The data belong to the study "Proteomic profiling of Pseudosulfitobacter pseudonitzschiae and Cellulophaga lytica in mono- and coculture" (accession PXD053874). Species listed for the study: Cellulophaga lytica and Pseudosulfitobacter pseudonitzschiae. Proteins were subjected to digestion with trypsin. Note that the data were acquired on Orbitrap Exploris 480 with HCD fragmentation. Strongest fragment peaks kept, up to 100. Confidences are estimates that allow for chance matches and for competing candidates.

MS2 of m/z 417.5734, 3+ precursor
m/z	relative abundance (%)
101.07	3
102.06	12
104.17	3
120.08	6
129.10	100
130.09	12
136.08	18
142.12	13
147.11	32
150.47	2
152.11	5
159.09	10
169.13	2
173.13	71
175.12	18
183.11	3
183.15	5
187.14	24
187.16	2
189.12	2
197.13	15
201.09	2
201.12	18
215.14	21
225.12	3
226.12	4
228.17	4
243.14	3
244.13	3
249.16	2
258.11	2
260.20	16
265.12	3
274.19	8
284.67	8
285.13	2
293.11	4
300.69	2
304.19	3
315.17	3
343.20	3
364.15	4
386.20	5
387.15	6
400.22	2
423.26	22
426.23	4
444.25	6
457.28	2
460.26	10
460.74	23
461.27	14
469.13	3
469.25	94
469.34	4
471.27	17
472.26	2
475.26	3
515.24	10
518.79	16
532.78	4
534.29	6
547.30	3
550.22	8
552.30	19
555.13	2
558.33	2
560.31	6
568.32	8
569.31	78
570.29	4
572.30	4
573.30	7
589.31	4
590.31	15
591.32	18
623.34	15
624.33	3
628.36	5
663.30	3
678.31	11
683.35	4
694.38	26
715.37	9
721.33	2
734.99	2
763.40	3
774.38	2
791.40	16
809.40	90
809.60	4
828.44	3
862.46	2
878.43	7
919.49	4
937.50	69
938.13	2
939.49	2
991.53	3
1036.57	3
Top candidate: ITVKDAAEYLK
Estimated confidence: very strong, 99%
Alternative assignments: -
PTMs: none | Elemental formula: C57H95N13O18 | Error: +5.2 ppm | Protein match: DNA polymerase III subunit gamma/tau (dnaX, F0RIP5) | Location: 167-177 | Neutral mass: 1249.698 Da | Order not shown by the fragments: none
What each peak is:
  129.10 y1-18
  469.25 y8(2+)
  809.40 y7
  569.31 y10(2+)
  173.13 TV-28 internal
  937.50 y8
  147.11 y1
  694.38 y6
  187.14 a2
  460.74 y8-17(2+)
  423.26 y3
  215.14 b2
  552.30 y4
  136.08 immonium Y
  201.12 TV internal
  260.20 y2
  791.40 y7-18
  518.79 y9(2+)
  197.13 b2-18
  623.34 y5
  102.06 immonium E
  130.09 y1-17
  534.29 y4-18
  387.15 DAAE internal
  560.31 y10-18(2+)
  444.25 TVKD internal
  628.36 b6
  386.20 KDAA internal
  228.17 VK internal
  364.15 AEY internal
  919.49 y8-18
  293.11 EY internal
  315.17 KDA internal
  183.11 TV-18 internal
  828.44 b8
  265.12 EY-28 internal
  1036.57 y9
  201.09 AE internal